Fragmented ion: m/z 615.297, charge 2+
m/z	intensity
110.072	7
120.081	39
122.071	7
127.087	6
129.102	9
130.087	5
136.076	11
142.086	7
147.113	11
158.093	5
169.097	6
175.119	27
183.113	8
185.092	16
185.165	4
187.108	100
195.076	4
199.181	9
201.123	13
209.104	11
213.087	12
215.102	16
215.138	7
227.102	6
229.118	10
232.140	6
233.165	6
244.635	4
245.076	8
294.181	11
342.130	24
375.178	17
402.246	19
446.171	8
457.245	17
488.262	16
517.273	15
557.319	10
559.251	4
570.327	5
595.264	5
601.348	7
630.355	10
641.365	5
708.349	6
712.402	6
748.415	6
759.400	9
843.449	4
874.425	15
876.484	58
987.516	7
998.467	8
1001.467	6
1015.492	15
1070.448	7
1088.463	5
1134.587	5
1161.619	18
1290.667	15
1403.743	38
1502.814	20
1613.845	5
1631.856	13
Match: DVGDMAAIYFK
Assignment confidence: 99%
Mods: none; Theoretical neutral mass: 1228.5798 Da; Neutral mass: 1228.579 Da; Residues the ladder does not order: D1-V2, G3-D4
Explained peaks: a2 (187.108); imm(F) (120.081); y3 (457.245); b2 (215.102); y9 (1015.492); imm(Y) (136.076); y2 (294.181); y1 (147.113); y1-H2O (129.102); y9-NH3 (998.467); y6 (712.402); y5 (641.365); y4 (570.327); y1-NH3 (130.087); y7 (843.449)

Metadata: Species listed for the study: Spodoptera frugiperda and Trichoplusia ni. Conditions of this sample: strain: Sf21; material: cells; extract: tryptic peptides, high pH reversed-phase prefractionated; method: MaxQuant Andromeda peak list, HCD FTMS. Enzyme used for proteolysis: trypsin. Fragment m/z values are singly charged equivalents where a charge could be assigned, and as recorded otherwise.